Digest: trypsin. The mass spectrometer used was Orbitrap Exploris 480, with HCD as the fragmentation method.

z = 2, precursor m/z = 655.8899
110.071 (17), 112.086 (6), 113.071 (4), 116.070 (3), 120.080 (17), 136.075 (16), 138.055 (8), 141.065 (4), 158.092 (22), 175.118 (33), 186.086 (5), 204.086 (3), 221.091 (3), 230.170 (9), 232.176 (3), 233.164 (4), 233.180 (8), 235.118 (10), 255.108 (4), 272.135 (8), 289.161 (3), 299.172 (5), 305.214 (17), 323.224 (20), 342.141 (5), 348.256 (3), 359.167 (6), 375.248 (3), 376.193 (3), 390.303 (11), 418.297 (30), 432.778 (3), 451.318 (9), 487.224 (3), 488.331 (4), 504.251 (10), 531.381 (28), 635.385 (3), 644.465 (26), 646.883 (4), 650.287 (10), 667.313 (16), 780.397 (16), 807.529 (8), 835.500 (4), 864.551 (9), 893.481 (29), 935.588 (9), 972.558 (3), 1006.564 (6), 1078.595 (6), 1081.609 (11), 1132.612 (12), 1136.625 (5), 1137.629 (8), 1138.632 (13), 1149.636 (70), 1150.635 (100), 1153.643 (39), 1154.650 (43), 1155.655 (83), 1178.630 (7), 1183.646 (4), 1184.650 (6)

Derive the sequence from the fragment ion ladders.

Precursor m/z 655.8899 at 2+ works out to 1309.765 Da neutral mass.

The y series goes from the C-terminus, and its starting value is water plus a proton (19.018):
y1 175.118: +156.100 = R
y2 289.161: +114.043 = N
y3 376.193: +87.032 = S
y(n) 504.251: +128.058 = a gap, perhaps Q, or A + G
y(n) 667.313: +163.062 = Y
y(n) 780.397: +113.084 = L/I
y(n) 893.481: +113.084 = L/I
MH+ - last y ion: 417.29 = L/I with the terminal +304.21

Take a proton (1.007) as the start and read the b series from the N-terminus:
b1 418.297: +417.290 = L/I with the terminal +304.21
b2 531.381: +113.084 = L/I
b3 644.465: +113.084 = L/I
b4 807.529: +163.064 = Y
b5 864.551: +57.022 = G
b6 935.588: +71.037 = A
From the final b ion to the whole peptide (MH+ minus water): 357.17 = an unresolved gap

matched_peptide = (tmtpro)-LLIYGASNR; calculated_mass = 1309.768 Da. These steps cannot tell L from I.

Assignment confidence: near certain
Interpreted peaks: 175.118 is y1; 289.161 is y2; 376.193 is y3; 504.251 is y5; 667.313 is y6; 780.397 is y7; 893.481 is y8; 418.297 is b1; 531.381 is b2; 644.465 is b3; 807.529 is b4; 864.551 is b5; 935.588 is b6; 158.092 is y1-17; 272.135 is y2-17; 359.167 is y3-17; 487.224 is y5-17; 650.287 is y6-17; 390.303 is a1; 646.883 is parent-18(2+); 112.086 is immonium R-17; 136.075 is immonium Y; 305.214 is intact tag